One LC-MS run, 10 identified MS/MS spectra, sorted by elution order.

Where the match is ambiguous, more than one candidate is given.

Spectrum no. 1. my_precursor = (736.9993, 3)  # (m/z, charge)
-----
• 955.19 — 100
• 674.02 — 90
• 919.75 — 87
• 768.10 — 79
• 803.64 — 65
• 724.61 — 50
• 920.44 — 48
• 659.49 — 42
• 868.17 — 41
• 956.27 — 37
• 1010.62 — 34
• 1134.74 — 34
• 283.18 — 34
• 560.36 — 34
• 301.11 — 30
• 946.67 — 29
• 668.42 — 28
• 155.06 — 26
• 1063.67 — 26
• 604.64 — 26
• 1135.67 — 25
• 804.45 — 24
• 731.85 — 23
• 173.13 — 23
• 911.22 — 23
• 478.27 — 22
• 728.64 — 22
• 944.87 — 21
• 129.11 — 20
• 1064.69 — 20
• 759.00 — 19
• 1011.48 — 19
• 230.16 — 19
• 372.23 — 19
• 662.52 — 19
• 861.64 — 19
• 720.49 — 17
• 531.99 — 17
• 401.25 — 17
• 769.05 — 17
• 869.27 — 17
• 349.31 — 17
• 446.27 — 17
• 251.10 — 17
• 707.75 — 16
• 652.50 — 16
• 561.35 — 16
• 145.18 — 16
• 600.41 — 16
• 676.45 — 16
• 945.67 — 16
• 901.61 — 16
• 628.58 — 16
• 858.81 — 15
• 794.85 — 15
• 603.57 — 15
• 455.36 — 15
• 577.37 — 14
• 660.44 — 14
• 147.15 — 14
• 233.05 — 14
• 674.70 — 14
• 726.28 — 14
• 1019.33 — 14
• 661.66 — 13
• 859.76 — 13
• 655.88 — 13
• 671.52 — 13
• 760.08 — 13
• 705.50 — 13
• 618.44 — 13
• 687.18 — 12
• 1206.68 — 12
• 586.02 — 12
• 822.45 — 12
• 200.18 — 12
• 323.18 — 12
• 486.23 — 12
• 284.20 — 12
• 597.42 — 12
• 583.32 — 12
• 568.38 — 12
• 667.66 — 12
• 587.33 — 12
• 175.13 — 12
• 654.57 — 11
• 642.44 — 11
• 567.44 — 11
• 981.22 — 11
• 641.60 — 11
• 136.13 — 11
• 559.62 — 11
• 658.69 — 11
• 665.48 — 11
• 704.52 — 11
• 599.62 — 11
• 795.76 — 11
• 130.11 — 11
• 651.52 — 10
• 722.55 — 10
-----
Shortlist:
1. ATQACEASNQAASDHFVETTK (highly likely, 90%)
Identified fragments: 147.15 is y1 +K, 349.31 is y3 +TT, 478.27 is y4 +E, 577.37 is y5 +V, 861.64 is y7 +HF, 1063.67 is y9 +SD, 1134.74 is y10 +A, 603.57 is y11++ +A, 667.66 is y12++ +Q, 768.10 is y14++ +SN, 803.64 is y15++ +A, 868.17 is y16++ +E, 919.75 is y17++ +C, 955.19 is y18++ +A, 1019.33 is y19++ +Q, 173.13 is b2 +AT, 301.11 is b3 +Q, 372.23 is b4 +A, 587.33 is b6-NH3, 145.18 is a2, 724.61 is y6 or y13++, 1064.69 is y9 13C, 1135.67 is y10 13C

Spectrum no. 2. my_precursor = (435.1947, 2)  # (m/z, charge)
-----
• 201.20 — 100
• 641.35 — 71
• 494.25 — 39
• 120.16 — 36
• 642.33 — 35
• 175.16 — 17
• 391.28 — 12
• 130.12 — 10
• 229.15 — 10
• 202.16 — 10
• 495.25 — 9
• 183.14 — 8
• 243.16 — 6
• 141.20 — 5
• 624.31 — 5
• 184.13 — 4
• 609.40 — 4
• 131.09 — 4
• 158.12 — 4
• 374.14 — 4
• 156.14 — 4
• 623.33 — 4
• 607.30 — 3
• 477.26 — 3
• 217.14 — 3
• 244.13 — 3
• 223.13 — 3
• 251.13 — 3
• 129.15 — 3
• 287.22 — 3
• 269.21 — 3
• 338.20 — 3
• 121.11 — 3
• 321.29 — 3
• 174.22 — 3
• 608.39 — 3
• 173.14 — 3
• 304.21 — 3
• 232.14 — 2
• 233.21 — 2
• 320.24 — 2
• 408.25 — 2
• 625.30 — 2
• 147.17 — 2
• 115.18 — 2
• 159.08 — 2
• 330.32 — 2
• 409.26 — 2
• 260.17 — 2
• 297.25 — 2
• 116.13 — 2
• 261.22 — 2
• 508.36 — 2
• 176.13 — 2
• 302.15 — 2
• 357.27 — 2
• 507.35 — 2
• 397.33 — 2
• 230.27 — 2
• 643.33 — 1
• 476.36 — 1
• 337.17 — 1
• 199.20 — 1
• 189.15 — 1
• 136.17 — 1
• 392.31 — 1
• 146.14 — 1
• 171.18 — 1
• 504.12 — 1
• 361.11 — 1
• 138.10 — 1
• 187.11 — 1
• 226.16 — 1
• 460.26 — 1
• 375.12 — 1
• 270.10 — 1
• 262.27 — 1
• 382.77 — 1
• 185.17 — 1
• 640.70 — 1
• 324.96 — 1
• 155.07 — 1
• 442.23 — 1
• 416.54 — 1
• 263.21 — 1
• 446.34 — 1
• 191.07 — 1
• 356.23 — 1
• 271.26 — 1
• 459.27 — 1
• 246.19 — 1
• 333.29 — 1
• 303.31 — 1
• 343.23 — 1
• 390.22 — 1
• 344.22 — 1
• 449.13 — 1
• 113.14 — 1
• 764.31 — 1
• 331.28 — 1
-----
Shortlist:
1. DLFCSER (highly likely, 90%)
Identified fragments: 175.16 is y1 +R, 304.21 is y2 +E, 391.28 is y3 +S, 494.25 is y4 +C, 641.35 is y5 +F, 229.15 is b2 +DL, 158.12 is y1-NH3, 287.22 is y2-NH3, 374.14 is y3-NH3, 477.26 is y4-NH3, 623.33 is y5-H2O, 624.31 is y5-NH3, 201.20 is a2, 120.16 is imm(F), 375.12 is y3-NH3 13C, 392.31 is y3 13C, 495.25 is y4 13C, 625.30 is y5-NH3 13C, 642.33 is y5 13C

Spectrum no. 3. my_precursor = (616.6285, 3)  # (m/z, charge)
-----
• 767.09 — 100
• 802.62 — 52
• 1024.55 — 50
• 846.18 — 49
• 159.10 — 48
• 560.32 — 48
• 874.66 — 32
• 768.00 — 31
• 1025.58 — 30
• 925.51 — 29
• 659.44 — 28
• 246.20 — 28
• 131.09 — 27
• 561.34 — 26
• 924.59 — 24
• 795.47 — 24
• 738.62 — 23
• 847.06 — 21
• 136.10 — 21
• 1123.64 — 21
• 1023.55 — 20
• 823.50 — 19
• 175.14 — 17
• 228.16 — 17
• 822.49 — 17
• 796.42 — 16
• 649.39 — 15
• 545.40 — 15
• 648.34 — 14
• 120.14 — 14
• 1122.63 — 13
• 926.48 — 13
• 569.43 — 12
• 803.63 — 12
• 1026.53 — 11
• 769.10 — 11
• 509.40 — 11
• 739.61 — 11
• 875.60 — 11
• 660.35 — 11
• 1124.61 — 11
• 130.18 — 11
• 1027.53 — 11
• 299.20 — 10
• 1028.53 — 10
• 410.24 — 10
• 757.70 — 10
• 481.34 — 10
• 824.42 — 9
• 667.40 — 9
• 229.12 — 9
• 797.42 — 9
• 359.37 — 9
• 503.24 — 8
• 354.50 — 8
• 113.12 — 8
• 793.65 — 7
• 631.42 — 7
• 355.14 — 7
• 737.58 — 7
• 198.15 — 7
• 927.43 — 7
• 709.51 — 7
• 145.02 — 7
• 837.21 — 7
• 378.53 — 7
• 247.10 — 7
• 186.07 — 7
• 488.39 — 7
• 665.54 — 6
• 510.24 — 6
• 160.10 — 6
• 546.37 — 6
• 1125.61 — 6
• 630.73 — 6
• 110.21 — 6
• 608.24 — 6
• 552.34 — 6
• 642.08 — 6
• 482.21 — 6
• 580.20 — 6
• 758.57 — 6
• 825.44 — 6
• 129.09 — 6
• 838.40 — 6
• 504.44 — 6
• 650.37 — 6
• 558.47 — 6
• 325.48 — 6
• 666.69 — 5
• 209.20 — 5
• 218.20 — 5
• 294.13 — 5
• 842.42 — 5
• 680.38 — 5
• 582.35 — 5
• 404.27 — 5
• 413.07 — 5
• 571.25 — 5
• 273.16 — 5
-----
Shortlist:
1. TGSAGGTGHVVEFCGEAIR (highly likely, 90%)
Identified fragments: 175.14 is y1 +R, 359.37 is y3 +AI, 488.39 is y4 +E, 545.40 is y5 +G, 648.34 is y6 +C, 795.47 is y7 +F, 1023.55 is y9 +VE, 1122.63 is y10 +V, 709.51 is y13++ +TGH, 159.10 is b2 +TG, 246.20 is b3 +S, 228.16 is b3-H2O, 299.20 is b4-H2O, 571.25 is b8-H2O, 131.09 is a2, 218.20 is a3, 924.59 is y8 or b11, 110.21 is imm(H), 120.14 is imm(F), 546.37 is y5 13C, 796.42 is y7 13C

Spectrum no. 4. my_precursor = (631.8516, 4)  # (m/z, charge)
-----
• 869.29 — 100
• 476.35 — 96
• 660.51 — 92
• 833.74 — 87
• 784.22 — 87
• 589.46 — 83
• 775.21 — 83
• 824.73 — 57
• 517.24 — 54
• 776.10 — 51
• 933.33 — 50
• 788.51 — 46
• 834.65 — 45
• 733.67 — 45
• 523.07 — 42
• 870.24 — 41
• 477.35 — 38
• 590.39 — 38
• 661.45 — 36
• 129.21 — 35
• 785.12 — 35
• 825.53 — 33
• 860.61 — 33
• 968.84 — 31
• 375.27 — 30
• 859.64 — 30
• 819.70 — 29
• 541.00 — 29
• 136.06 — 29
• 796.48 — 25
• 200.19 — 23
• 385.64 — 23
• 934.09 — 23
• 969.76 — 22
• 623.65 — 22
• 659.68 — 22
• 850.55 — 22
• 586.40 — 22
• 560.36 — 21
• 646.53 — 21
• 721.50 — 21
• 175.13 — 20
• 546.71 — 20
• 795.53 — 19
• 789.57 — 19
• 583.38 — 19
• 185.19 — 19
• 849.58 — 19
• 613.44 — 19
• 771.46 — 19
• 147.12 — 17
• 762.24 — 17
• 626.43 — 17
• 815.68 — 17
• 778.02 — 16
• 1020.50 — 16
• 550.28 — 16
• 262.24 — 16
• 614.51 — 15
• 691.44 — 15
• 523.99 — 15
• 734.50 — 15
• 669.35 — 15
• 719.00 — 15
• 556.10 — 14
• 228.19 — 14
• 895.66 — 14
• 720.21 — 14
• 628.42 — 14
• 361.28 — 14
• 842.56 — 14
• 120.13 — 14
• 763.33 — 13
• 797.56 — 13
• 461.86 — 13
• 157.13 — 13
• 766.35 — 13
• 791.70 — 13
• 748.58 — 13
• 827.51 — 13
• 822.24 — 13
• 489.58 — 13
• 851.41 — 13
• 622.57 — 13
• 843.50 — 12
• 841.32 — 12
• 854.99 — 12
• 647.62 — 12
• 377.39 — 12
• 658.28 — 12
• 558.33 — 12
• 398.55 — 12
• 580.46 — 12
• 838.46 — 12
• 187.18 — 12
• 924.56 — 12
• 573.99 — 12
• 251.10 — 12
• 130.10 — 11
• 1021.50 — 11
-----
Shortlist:
1. KLFKEPGVQHTAETVAQALTISR (almost certain, 99%)
Intensity explained: 42%
Backbone bonds with an ion: 11 of 22
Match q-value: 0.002
Order not shown by the fragments: K1-E5, P6-E13
Identified fragments: 175.13 is y1 +R, 262.24 is y2 +S, 375.27 is y3 +I, 476.35 is y4 +T, 589.46 is y5 +L, 660.51 is y6 +A, 788.51 is y7 +Q, 859.64 is y8 +A, 646.53 is b5, 733.67 is b13++, 784.22 is b14++ +T, 523.07 is b14+++, 833.74 is b15++ +V, 869.29 is b16++ +A, 933.33 is b17++ +Q, 968.84 is b18++ +A, 157.13 is y1-H2O, 771.46 is y7-NH3, 842.56 is y8-NH3, 628.42 is b5-H2O, 361.28 is a3, 120.13 is imm(F), 477.35 is y4 13C, 590.39 is y5 13C, 661.45 is y6 13C, 789.57 is y7 13C

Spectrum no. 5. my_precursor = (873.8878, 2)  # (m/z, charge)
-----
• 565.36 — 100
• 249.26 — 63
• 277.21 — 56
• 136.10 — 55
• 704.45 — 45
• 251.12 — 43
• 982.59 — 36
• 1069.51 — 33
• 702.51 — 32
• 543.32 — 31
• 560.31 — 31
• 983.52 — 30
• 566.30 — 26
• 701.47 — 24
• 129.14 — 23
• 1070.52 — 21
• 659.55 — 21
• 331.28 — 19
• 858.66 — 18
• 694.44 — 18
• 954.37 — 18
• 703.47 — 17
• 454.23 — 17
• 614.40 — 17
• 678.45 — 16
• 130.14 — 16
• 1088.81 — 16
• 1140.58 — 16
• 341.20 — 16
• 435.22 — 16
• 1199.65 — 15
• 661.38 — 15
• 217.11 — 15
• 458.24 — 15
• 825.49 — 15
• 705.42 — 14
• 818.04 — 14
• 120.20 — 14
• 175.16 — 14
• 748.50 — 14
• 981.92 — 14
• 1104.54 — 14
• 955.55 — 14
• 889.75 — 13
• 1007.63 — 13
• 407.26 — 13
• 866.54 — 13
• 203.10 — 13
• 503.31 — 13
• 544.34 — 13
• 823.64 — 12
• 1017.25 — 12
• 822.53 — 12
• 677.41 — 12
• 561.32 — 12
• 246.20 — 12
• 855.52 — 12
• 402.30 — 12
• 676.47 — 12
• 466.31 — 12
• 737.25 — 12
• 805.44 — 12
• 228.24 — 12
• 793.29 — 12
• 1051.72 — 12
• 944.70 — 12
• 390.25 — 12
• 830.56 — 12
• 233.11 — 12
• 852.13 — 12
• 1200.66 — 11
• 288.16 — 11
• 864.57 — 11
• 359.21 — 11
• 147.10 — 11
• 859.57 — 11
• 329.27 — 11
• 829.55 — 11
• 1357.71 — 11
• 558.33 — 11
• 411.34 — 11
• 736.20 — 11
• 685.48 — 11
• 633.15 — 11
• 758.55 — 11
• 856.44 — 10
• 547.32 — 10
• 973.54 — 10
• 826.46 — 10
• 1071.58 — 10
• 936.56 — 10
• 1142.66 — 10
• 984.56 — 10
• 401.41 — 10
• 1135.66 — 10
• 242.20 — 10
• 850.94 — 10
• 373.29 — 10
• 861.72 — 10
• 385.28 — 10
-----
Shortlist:
1. YLLCNADEMEPGTYK (highly likely, 90%)
Identified fragments: 147.10 is y1 +K, 411.34 is y3 +TY, 565.36 is y5 +PG, 694.44 is y6 +E, 825.49 is y7 +M, 954.37 is y8 +E, 1069.51 is y9 +D, 1140.58 is y10 +A, 1357.71 is y12 +CN, 277.21 is b2 +YL, 390.25 is b3 +L, 678.45 is b6 +CNA, 129.14 is y1-H2O, 547.32 is y5-H2O, 677.41 is y6-NH3, 661.38 is b6-NH3, 249.26 is a2, 566.30 is y5 13C, 955.55 is y8 13C, 1070.52 is y9 13C

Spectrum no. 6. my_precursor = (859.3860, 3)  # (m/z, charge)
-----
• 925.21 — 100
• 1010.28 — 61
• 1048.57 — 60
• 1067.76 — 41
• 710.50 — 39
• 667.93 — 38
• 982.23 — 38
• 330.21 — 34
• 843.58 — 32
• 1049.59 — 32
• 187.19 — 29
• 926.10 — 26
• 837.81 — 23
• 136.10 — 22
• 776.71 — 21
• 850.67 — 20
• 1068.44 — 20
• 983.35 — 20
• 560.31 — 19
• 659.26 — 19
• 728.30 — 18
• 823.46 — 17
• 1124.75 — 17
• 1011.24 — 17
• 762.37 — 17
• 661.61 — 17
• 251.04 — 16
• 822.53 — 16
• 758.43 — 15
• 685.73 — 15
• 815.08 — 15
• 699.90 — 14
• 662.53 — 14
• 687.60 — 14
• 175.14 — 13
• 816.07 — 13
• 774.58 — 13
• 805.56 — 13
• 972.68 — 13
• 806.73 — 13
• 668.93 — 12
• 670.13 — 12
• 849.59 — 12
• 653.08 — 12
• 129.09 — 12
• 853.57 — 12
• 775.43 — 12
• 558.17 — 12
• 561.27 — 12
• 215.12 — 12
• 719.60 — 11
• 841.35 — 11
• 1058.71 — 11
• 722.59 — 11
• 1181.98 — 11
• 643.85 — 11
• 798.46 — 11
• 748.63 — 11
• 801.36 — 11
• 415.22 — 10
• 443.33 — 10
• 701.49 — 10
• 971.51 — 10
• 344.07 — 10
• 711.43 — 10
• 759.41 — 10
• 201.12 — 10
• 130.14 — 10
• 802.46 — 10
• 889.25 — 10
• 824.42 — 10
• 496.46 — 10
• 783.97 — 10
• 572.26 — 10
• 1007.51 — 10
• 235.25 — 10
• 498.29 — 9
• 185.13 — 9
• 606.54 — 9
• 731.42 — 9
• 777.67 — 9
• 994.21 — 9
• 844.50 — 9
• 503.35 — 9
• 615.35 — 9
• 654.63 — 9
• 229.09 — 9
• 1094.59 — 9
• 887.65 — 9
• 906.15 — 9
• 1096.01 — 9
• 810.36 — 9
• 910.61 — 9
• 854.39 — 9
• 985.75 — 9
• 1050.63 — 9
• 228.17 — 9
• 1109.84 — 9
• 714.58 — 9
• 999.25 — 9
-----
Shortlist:
1. DVDLDGIYYCPHHPQGSVEEFR (highly likely, 90%)
Identified fragments: 175.14 is y1 +R, 823.46 is y7, 1048.57 is y9 +PQ, 710.50 is y12++ +PHH, 843.58 is y14++ +YC, 925.21 is y15++ +Y, 1010.28 is y17++ +GI, 1067.76 is y18++ +D, 215.12 is b2 +DV, 330.21 is b3 +D, 443.33 is b4 +L, 558.17 is b5 +D, 615.35 is b6 +G, 728.30 is b7 +I, 906.15 is b16++, 999.25 is b18++ +SV, 187.19 is a2, 853.57 is precursor-H2O+++, 136.10 is imm(Y), 824.42 is y7 13C, 1049.59 is y9 13C

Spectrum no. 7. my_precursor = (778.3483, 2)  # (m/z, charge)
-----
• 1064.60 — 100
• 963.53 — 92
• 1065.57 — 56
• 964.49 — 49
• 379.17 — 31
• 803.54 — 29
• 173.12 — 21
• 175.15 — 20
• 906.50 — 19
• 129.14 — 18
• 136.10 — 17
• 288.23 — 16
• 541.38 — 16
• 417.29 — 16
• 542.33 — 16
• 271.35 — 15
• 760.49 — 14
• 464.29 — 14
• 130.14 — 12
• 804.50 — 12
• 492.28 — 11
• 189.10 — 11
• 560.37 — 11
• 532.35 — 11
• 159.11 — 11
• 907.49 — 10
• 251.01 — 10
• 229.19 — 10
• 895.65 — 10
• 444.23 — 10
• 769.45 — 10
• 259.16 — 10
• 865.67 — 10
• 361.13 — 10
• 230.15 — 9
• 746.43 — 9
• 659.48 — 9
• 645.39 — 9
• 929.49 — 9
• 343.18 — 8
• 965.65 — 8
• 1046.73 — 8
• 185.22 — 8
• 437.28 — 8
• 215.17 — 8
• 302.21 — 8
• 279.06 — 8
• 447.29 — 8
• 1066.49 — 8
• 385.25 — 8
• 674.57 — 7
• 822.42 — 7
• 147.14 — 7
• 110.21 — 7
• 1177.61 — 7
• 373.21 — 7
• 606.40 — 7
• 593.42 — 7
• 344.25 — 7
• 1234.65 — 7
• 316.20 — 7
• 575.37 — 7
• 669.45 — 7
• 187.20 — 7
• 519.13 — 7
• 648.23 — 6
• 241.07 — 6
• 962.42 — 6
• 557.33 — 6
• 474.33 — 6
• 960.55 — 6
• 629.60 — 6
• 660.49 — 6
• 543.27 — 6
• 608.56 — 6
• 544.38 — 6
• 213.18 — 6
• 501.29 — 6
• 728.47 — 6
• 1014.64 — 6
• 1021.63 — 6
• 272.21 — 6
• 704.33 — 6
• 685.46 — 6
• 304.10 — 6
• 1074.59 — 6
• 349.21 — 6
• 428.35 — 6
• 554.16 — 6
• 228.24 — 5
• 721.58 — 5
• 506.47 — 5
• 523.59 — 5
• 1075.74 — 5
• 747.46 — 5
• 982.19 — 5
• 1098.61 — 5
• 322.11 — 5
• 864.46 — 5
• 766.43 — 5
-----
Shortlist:
1. SCMGLTGCGTIDELR (highly likely, 90%)
Identified fragments: 175.15 is y1 +R, 288.23 is y2 +L, 417.29 is y3 +E, 532.35 is y4 +D, 645.39 is y5 +I, 746.43 is y6 +T, 803.54 is y7 +G, 906.50 is y8 +C, 963.53 is y9 +G, 1064.60 is y10 +T, 1177.61 is y11 +L, 1234.65 is y12 +G, 322.11 is b3 +SCM, 379.17 is b4 +G, 492.28 is b5 +L, 593.42 is b6 +T, 728.47 is y6-H2O, 173.12 is b2-H2O, 304.10 is b3-H2O, 361.13 is b4-H2O, 474.33 is b5-H2O, 575.37 is b6-H2O, 464.29 is a5, 769.45 is precursor-H2O++, 747.46 is y6 13C, 804.50 is y7 13C, 907.49 is y8 13C, 964.49 is y9 13C, 1065.57 is y10 13C

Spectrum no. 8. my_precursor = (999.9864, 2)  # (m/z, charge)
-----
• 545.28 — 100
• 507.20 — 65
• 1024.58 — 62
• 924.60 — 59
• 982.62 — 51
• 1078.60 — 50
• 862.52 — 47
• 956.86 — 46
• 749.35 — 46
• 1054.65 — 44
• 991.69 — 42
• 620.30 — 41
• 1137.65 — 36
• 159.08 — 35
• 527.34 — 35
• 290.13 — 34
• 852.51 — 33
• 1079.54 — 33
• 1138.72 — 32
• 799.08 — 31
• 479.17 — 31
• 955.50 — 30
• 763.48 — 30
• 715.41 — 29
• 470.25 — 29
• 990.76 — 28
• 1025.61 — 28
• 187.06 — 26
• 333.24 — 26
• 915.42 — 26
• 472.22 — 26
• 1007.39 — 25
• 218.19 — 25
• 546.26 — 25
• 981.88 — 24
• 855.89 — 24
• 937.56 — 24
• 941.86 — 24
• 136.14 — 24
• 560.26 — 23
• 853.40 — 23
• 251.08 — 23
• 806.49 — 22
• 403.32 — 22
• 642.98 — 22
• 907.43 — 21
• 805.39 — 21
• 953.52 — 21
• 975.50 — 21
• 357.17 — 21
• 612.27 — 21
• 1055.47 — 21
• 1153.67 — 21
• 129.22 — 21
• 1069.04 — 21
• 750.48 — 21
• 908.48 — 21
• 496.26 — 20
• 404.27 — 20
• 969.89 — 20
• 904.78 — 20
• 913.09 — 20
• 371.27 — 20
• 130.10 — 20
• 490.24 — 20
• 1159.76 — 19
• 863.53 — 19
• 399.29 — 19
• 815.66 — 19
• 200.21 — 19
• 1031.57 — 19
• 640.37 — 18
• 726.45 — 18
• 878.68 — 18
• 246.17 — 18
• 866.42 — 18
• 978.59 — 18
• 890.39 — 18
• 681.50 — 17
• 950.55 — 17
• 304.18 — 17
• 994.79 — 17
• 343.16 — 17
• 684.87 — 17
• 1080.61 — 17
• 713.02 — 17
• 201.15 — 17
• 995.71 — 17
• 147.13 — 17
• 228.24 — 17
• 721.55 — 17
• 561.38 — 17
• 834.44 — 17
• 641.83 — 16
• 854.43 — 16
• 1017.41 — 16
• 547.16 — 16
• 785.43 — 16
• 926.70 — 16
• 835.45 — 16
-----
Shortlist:
1. SVCISINEVVCHGIPDDAK (highly likely, 90%)
Identified fragments: 147.13 is y1 +K, 218.19 is y2 +A, 333.24 is y3 +D, 545.28 is y5 +PD, 715.41 is y7 +GI, 852.51 is y8 +H, 955.50 is y9 +C, 1054.65 is y10 +V, 1153.67 is y11 +V, 641.83 is y12++ +E, 799.08 is y15++ +SIN, 956.86 is y18++ +VCI, 187.06 is b2 +SV, 290.13 is b3 +C, 403.32 is b4 +I, 490.24 is b5 +S, 200.21 is y2-H2O, 640.37 is y6-H2O, 472.22 is b5-H2O, 159.08 is a2, 546.26 is y5 13C, 853.40 is y8 13C, 1055.47 is y10 13C

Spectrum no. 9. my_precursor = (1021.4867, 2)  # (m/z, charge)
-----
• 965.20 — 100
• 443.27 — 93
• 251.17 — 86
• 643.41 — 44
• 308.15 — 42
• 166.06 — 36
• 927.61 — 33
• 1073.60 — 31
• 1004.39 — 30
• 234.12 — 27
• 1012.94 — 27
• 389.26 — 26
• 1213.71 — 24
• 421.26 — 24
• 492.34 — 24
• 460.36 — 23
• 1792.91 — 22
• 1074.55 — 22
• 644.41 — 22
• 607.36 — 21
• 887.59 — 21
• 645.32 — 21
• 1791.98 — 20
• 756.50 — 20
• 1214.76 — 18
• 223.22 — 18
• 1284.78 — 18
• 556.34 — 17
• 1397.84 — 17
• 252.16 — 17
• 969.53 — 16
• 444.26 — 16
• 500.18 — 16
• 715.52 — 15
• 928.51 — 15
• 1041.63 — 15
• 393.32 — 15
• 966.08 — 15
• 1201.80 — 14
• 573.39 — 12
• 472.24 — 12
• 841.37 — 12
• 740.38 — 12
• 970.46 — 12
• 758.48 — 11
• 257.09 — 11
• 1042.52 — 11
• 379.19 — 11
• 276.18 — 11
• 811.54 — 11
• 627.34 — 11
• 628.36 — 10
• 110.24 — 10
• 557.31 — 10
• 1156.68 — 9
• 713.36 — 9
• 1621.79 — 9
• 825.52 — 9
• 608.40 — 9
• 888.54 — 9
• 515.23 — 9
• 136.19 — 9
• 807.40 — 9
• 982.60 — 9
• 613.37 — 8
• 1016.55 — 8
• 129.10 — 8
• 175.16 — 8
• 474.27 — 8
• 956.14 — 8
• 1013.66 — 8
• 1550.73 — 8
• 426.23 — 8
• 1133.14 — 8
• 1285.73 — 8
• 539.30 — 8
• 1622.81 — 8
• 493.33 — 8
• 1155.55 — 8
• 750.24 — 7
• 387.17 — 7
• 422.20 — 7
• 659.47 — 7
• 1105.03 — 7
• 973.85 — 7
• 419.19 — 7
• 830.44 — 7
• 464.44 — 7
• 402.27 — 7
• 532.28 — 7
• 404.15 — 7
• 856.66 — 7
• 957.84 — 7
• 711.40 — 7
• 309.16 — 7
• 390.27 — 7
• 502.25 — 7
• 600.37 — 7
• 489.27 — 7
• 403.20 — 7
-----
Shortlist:
1. IHGLADCMQGEMISLPGNR (highly likely, 90%)
Identified fragments: 175.16 is y1 +R, 443.27 is y4 +PGN, 556.34 is y5 +L, 643.41 is y6 +S, 756.50 is y7 +I, 887.59 is y8 +M, 1016.55 is y9 +E, 1073.60 is y10 +G, 1550.73 is y14, 1621.79 is y15 +A, 811.54 is y15++, 1791.98 is y17 +GL, 965.20 is y18++ +H, 251.17 is b2 +IH, 308.15 is b3 +G, 421.26 is b4 +L, 492.34 is b5 +A, 607.36 is b6 +D, 841.37 is b8 +CM, 969.53 is b9 +Q, 1155.55 is b11 +GE, 426.23 is y4-NH3, 539.30 is y5-NH3, 956.14 is y18-H2O++, 474.27 is b5-H2O, 223.22 is a2, 393.32 is a4, 464.44 is a5, 110.24 is imm(H), 422.20 is b4 13C, 444.26 is y4 13C, 493.33 is b5 13C, 608.40 is b6 13C, 644.41 is y6 13C, 888.54 is y8 13C, 970.46 is b9 13C, 1074.55 is y10 13C, 1622.81 is y15 13C, 1792.91 is y17 13C

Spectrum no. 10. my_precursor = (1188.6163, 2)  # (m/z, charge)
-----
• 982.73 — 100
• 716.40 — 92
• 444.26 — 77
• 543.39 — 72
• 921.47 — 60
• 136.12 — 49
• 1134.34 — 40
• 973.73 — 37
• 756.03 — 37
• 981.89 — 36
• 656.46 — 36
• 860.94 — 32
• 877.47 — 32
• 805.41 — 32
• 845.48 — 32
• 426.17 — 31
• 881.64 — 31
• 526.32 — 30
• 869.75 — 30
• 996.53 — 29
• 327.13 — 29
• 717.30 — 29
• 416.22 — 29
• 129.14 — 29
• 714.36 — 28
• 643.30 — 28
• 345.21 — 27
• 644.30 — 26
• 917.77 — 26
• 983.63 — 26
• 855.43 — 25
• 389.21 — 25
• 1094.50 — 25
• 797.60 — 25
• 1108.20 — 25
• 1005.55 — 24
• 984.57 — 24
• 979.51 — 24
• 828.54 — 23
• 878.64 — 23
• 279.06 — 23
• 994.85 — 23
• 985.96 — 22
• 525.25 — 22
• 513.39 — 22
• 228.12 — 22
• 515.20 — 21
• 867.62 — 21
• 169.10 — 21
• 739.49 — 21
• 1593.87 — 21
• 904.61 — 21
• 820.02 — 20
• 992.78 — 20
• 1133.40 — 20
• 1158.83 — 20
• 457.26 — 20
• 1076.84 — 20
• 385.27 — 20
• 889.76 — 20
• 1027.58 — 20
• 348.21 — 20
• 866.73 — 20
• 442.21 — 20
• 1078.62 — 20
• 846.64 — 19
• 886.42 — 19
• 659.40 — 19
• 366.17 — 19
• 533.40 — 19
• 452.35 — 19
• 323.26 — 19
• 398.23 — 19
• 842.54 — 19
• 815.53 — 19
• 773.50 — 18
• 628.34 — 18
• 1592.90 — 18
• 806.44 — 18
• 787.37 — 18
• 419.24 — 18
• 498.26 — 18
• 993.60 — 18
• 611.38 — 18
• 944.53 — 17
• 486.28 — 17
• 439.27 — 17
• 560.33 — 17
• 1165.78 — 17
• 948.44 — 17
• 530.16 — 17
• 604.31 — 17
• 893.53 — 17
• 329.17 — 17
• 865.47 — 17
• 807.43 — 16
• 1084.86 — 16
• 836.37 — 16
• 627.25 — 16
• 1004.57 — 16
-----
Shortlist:
1. ETNVVLKPGMTFTIEPMVNAGK (almost certain, 98%)
Intensity explained: 31%
Backbone bonds with an ion: 9 of 21
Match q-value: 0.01
Order not shown by the fragments: E1-N3, G9-I14, P16-V18, N19-K22
Identified fragments: 389.21 is y4, 716.40 is y7 +PMV, 845.48 is y8 +E, 1592.90 is y15, 860.94 is y16++ +K, 917.77 is y17++ +L, 345.21 is b3 +ETN, 444.26 is b4 +V, 543.39 is b5 +V, 656.46 is b6 +L, 881.64 is b8 +KP, 129.14 is y1-H2O, 327.13 is b3-H2O, 426.17 is b4-H2O, 525.25 is b5-H2O, 526.32 is b5-NH3, 921.47 is b9-NH3, 416.22 is a4, 628.34 is a6, 717.30 is y7 13C, 846.64 is y8 13C, 1593.87 is y15 13C

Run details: The protease used was trypsin. MS2 spectra: HCD, acquired on Orbitrap Fusion. Expect fragment mass errors of up to 0.5 m/z.